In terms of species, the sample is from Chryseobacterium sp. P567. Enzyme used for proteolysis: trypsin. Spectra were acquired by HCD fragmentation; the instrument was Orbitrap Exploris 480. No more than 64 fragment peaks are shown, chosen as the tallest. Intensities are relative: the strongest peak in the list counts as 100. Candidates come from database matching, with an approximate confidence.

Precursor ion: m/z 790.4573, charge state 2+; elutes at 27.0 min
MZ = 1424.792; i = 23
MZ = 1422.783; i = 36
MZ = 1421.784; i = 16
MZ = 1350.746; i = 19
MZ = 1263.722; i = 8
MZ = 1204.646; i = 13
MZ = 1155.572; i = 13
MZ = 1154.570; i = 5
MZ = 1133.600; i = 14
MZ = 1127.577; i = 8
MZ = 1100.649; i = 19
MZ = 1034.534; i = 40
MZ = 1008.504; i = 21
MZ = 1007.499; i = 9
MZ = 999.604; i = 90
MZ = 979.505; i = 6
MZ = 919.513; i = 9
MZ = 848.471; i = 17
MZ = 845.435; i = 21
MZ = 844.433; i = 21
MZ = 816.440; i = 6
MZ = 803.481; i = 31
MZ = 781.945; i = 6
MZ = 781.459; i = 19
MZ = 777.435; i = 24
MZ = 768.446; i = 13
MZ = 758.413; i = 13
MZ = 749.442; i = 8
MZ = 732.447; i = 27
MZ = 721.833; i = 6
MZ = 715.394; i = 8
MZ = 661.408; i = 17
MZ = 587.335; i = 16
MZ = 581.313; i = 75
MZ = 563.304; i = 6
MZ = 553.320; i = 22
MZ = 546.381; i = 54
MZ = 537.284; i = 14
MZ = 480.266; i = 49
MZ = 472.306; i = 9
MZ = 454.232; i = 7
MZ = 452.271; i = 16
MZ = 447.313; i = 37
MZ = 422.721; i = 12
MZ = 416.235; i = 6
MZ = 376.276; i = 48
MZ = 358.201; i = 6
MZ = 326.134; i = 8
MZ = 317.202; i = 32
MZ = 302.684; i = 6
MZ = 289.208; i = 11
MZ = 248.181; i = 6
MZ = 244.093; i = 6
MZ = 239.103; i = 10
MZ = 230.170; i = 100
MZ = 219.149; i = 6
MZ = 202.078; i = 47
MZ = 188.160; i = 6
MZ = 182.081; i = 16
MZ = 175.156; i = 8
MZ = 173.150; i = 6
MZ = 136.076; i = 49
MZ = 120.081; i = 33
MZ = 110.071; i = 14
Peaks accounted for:
* 136.076 = imm(Y)
* 230.170 = tag ion
* 289.208 = a1
* 317.202 = b1
* 376.276 = y1
* 447.313 = y2
* 452.271 = a2
* 454.232 = internal PVAAD
* 480.266 = b2
* 546.381 = y3
* 553.320 = a3
* 563.304 = b3-18
* 581.313 = b3
* 661.408 = y4
* 732.447 = y5
* 749.442 = a5
* 777.435 = b5
* 781.459 = prec-18(2+)
* 781.945 = prec-17(2+)
* 803.481 = y6
* 848.471 = b6
* 919.513 = b7
* 999.604 = y8
* 1034.534 = b8
* 1100.649 = y9
* 1133.600 = b9
* 1204.646 = b10
* 1263.722 = y10
Best hit: (tmt)-SYTPVAADVAK(tmt)
Estimated confidence: 0.99
PTMs: a TMT 6/10/11-plex tag on the N-terminus and a TMT 6/10/11-plex tag on K11
Chemical formula: C66[13C]8H120N14[15N]2O21
Calculated mass: 1578.9023 Da
Backbone bonds with an ion: 9 of 10
Neutral mass: 1578.900 Da
Order not fixed by the main ion series: P4-V5